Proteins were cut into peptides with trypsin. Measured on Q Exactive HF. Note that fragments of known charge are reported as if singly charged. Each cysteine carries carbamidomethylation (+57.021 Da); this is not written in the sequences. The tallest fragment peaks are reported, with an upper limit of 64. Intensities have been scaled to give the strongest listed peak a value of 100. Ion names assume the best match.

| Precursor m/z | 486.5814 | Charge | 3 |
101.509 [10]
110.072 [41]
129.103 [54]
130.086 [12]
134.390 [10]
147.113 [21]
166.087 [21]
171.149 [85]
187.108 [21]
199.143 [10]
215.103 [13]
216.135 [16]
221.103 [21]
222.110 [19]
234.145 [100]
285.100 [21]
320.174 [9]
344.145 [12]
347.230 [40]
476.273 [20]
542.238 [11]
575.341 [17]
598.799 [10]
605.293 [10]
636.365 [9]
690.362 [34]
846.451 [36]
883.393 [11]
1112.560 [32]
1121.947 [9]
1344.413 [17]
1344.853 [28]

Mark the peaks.
110.072 -> Imm-H, 129.103 -> y1-H2O, 130.086 -> y1-NH3, 147.113 -> y1, 171.149 -> a2, 187.108 -> internal VD-CO, 199.143 -> b2, 215.103 -> internal VD, 216.135 -> y2-H2O, 234.145 -> y2, 285.100 -> internal M[Oxidation]H, 344.145 -> internal DVE, 347.230 -> y3, 476.273 -> y4, 575.341 -> y5, 690.362 -> y6, 846.451 -> y8, 883.393 -> b8, 1112.560 -> y10

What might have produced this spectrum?
VVM[Oxidation]HEGVDVEISK, near certain, 99%

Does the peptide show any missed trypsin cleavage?
No site was missed.